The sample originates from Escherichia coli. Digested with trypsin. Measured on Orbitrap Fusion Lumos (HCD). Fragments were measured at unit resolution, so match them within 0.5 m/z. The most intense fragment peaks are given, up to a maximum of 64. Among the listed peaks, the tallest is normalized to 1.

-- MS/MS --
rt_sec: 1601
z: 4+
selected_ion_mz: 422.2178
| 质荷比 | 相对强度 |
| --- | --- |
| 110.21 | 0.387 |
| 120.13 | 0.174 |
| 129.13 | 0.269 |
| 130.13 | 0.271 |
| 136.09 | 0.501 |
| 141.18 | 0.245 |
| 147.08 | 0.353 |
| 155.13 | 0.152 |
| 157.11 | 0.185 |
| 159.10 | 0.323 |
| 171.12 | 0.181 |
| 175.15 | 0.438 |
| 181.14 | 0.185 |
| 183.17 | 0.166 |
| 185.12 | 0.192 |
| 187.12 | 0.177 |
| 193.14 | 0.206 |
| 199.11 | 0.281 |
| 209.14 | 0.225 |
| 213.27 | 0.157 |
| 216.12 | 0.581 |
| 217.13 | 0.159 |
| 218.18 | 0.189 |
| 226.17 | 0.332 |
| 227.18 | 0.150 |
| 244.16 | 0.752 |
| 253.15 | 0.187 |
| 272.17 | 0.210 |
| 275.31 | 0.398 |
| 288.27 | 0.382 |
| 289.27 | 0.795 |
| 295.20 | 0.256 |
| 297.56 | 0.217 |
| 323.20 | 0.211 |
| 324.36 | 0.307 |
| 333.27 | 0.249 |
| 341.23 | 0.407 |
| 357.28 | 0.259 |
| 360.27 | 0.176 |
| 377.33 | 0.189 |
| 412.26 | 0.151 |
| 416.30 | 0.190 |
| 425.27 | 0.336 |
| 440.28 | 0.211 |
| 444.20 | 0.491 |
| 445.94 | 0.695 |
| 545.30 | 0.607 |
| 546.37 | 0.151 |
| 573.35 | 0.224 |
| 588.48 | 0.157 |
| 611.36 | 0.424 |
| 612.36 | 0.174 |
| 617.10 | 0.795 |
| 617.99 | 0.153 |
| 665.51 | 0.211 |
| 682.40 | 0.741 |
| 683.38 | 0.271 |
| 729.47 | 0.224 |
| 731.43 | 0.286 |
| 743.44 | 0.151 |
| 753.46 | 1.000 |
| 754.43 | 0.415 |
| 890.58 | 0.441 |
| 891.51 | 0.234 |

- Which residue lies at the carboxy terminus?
  R, arginine.

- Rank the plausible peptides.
  NELPGGEVHAAWHLR (confidence 99%)

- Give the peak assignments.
  110.21,immonium H
157.11,y1-H2O
159.10,immonium W
175.15,y1
213.27,y3++
216.12,a2
244.16,b2
288.27,y2
357.28,b3
377.33,y6++
425.27,y3
444.20,y12+++
445.94,y7++
588.48,y10++
611.36,y4
612.36,y4 13C
617.10,y11++
665.51,y12++
682.40,y5
683.38,y5 13C
753.46,y6
754.43,y6 13C
890.58,y7
891.51,y7 13C

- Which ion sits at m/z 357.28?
  What appears at m/z 357.28 is b3, namely the first 3 residues (NEL), charge 1+.